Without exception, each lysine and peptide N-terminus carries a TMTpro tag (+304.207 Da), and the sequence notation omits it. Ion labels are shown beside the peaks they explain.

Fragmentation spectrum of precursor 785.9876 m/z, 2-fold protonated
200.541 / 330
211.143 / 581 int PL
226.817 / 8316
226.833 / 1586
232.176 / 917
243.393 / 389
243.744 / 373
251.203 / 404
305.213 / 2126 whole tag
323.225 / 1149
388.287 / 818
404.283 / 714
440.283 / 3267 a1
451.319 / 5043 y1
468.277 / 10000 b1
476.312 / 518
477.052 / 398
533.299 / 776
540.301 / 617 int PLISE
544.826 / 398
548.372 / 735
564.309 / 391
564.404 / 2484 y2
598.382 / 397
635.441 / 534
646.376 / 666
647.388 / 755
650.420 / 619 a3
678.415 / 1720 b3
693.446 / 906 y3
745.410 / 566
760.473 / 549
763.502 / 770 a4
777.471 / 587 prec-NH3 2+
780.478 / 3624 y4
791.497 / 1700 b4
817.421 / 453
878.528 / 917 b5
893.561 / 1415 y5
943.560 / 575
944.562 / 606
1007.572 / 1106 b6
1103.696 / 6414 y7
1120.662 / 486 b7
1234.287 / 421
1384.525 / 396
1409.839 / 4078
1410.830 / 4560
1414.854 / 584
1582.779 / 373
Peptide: YPLISELK
Assignment confidence: 0.99
Next best: nothing close
Modifications: only the fixed ones | Error: -1.3 ppm | Neutral mass: 1569.961 Da | Residues whose order the peaks leave open: P2-L3

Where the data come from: The protein sample was treated with trypsin for digestion. For these measurements the instrument was Orbitrap Fusion Lumos.